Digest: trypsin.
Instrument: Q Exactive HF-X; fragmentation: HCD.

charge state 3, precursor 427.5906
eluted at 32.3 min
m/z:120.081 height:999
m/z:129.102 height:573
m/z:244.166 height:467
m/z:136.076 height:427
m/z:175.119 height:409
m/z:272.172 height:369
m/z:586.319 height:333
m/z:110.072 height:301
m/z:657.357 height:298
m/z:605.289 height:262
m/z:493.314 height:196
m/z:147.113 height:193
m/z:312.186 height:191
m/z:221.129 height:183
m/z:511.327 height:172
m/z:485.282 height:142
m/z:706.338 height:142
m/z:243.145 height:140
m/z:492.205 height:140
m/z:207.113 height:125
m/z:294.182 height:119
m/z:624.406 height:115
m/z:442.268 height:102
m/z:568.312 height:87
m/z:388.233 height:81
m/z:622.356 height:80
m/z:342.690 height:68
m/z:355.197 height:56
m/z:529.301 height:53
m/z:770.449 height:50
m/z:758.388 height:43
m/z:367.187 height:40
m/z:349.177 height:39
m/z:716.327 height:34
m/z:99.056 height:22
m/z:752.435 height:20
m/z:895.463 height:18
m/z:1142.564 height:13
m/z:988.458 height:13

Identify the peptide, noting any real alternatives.
1. KAPLTLAGSPTPK, confident, 99%

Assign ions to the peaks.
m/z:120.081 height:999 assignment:?
m/z:129.102 height:573 assignment:y1-H2O
m/z:244.166 height:467 assignment:y2
m/z:136.076 height:427 assignment:?
m/z:175.119 height:409 assignment:?
m/z:272.172 height:369 assignment:?
m/z:586.319 height:333 assignment:y6
m/z:110.072 height:301 assignment:?
m/z:657.357 height:298 assignment:y7
m/z:605.289 height:262 assignment:?
m/z:493.314 height:196 assignment:b5-H2O
m/z:147.113 height:193 assignment:y1
m/z:312.186 height:191 assignment:?
m/z:221.129 height:183 assignment:?
m/z:511.327 height:172 assignment:b5
m/z:485.282 height:142 assignment:?
m/z:706.338 height:142 assignment:?
m/z:243.145 height:140 assignment:?
m/z:492.205 height:140 assignment:?
m/z:207.113 height:125 assignment:?
m/z:294.182 height:119 assignment:?
m/z:624.406 height:115 assignment:b6
m/z:442.268 height:102 assignment:y4
m/z:568.312 height:87 assignment:y6-H2O
m/z:388.233 height:81 assignment:?
m/z:622.356 height:80 assignment:?
m/z:342.690 height:68 assignment:?
m/z:355.197 height:56 assignment:?
m/z:529.301 height:53 assignment:y5
m/z:770.449 height:50 assignment:y8
m/z:758.388 height:43 assignment:?
m/z:367.187 height:40 assignment:?
m/z:349.177 height:39 assignment:?
m/z:716.327 height:34 assignment:?
m/z:99.056 height:22 assignment:?
m/z:752.435 height:20 assignment:y8-H2O
m/z:895.463 height:18 assignment:?
m/z:1142.564 height:13 assignment:?
m/z:988.458 height:13 assignment:?

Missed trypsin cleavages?
Missed cleavage count: 1; located after K1.

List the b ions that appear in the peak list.
b5 and b6.